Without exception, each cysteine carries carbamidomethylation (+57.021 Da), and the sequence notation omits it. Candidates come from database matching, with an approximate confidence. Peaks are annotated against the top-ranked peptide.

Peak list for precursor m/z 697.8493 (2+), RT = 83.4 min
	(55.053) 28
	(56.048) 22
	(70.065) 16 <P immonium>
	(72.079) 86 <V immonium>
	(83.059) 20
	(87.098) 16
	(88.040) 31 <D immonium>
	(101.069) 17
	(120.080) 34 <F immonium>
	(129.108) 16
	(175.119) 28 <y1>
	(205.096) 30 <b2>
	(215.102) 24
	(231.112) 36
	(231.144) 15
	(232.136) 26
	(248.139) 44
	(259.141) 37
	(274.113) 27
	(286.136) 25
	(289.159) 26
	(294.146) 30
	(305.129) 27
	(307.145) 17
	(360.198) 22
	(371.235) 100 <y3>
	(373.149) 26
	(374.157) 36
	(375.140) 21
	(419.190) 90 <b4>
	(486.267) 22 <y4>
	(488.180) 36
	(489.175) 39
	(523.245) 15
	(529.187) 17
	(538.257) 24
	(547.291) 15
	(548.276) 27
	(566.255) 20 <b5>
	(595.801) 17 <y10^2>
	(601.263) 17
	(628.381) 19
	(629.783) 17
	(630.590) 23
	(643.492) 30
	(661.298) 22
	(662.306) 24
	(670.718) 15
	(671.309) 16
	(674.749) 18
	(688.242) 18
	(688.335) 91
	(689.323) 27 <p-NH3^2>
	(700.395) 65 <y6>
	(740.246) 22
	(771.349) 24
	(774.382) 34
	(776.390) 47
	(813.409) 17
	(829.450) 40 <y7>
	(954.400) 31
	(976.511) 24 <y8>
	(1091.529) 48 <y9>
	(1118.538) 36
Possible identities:
1. FGVDFETIDPVR (confidence 0.99)
PTMs: none
Chemical formula: C64H95N15O20
Bonds covered: 8 of 11
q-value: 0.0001
Order not shown by the fragments: F1-G2, T7-I8, P10-V11
Likely also present: QFNDILDWAGGR, charge 2, m/z 696.34; its peaks: y3 289.159, y4 360.198, y6 661.298, y7 774.382

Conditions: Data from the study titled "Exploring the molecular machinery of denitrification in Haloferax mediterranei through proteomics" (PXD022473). Sample organism: Haloferax mediterranei ATCC 33500. Conditions of this sample: strain: R-4 (ATCC 33500); material: membrane fraction (detergent micelles); genotype: wild type; treatment: anaerobic with 50 mM nitrate (denitrifying); time: 6 days anaerobic incubation; medium: 20% salt water with 0.5% yeast extract; extract: Triton X-100 solubilised membrane proteins; method: reversed-phase peptide LC, positive ESI QTOF, Auto MS/MS. For digestion, trypsin was used. Peptide fragmentation: CID.